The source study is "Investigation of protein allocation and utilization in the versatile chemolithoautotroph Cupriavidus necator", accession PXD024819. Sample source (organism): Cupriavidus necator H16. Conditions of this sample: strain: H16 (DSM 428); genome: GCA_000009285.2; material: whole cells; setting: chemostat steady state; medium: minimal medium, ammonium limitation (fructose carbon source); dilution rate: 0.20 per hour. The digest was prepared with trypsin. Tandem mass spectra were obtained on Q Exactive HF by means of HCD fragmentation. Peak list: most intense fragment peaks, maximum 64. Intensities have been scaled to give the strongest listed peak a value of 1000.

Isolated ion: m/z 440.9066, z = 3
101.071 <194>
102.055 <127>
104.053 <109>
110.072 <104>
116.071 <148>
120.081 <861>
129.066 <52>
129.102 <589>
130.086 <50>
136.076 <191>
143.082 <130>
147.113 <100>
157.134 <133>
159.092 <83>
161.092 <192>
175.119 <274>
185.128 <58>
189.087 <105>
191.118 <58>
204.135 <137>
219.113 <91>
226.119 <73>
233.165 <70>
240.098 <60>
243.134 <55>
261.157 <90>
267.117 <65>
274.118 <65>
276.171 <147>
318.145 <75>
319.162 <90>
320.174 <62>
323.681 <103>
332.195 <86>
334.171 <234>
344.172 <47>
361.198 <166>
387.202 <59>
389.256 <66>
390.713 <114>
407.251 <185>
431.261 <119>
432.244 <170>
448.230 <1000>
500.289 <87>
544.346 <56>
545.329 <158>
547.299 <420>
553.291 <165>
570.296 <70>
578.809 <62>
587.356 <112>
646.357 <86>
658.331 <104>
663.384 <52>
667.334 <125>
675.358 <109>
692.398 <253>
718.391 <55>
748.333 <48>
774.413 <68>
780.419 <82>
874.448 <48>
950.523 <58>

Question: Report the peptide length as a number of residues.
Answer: Length: 10 residues.

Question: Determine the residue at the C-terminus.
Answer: R, that is, arginine.

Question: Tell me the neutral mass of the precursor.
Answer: M = (m/z − 1.00728) × 3 = 1319.698 Da.

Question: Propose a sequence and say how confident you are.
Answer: FKIEQQVSWR
Confidence: 0.99

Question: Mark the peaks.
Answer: 448.230 y3, 120.081 Imm-F, 547.299 y4, 175.119 y1, 101.071 Imm-Q, 361.198 y2, 276.171 b2, 102.055 Imm-E, 675.358 y5, 658.331 y5-NH3, 323.681 b5 2+, 500.289 b4-H2O, 646.357 b5, 159.092 Imm-W, 774.413 b6, 389.256 b3, 274.118 int. SW, 578.809 y9-NH3 2+, 243.134 int. IE, 344.172 y2-NH3

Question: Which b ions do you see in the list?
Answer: b2, b3, b5 and b6.

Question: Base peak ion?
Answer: Ion y3 is the peak at m/z 448.230: the last 3 residues (SWR), charge 1+.